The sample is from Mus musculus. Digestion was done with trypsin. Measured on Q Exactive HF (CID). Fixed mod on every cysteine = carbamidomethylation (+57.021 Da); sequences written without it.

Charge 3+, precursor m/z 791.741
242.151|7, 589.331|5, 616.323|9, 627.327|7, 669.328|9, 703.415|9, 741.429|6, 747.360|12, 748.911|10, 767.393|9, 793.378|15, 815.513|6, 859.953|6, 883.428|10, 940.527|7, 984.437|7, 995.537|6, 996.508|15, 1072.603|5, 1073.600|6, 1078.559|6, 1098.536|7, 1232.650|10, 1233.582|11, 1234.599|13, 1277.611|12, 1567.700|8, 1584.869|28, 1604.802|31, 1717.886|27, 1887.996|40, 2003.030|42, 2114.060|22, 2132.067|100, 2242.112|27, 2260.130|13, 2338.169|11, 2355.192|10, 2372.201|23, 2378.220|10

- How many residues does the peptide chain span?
  Residue count: 21.

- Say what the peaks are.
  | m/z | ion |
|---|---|
| 669.33 | y5 |
| 883.43 | y7 |
| 996.51 | y8 |
| 1232.65 | y10 |
| 767.39 | y13(2+) |
| 1604.80 | y14 |
| 1717.89 | y15 |
| 1888.00 | y17 |
| 2003.03 | y18 |
| 2132.07 | y19 |
| 2260.13 | y20 |
| 242.15 | b2 |
| 1078.56 | y9-NH3 |
| 2114.06 | y19-H2O |
| 2242.11 | y20-H2O |

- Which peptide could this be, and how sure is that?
  LQEDGLLADVSHVIVDEVHER [very strong, 99%]